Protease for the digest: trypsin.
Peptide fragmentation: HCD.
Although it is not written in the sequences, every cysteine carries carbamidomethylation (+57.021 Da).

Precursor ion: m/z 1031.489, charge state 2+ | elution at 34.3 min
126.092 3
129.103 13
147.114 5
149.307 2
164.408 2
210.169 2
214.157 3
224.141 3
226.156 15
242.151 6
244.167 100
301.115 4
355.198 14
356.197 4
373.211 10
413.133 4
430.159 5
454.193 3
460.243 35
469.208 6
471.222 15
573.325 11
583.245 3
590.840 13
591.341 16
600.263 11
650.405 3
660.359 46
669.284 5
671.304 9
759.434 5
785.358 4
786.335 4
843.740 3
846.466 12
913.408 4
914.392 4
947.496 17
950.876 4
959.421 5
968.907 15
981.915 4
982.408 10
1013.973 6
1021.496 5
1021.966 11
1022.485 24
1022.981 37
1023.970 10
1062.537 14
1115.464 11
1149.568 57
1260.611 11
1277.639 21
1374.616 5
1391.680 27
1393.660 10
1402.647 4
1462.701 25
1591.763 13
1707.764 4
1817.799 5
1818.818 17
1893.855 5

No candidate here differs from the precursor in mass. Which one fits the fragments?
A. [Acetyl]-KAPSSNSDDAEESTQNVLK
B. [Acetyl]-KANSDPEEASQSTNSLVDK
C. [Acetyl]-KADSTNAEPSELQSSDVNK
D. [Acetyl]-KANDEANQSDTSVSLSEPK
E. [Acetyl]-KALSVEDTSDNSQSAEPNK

Choice D ([Acetyl]-KANDEANQSDTSVSLSEPK).

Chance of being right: 99%
Matched peaks: y(1)-H2O 129.103; y(1) 147.114; a(2) 214.157; b(2)-H2O 224.141; y(2)-H2O 226.156; b(2) 242.151; y(2) 244.167; int(AND) 301.115; y(3)-H2O 355.198; b(3) 356.197; y(3) 373.211; int(ANDE) 430.159; b(4)-NH3 454.193; y(4) 460.243; b(4) 471.222; y(5) 573.325; b(5)-NH3 583.245; b(5) 600.263; y(6) 660.359; b(6) 671.304; y(7) 759.434; b(7) 785.358; y(8) 846.466; b(8) 913.408; y(9) 947.496; b(9)-H2O 982.408; prec-H2O²⁺ 1022.485; prec-NH3²⁺ 1022.981; y(10) 1062.537; b(10) 1115.464; y(11) 1149.568; y(12)-NH3 1260.611; y(12) 1277.639; y(13) 1391.680; y(14) 1462.701; y(15) 1591.763; b(17) 1818.818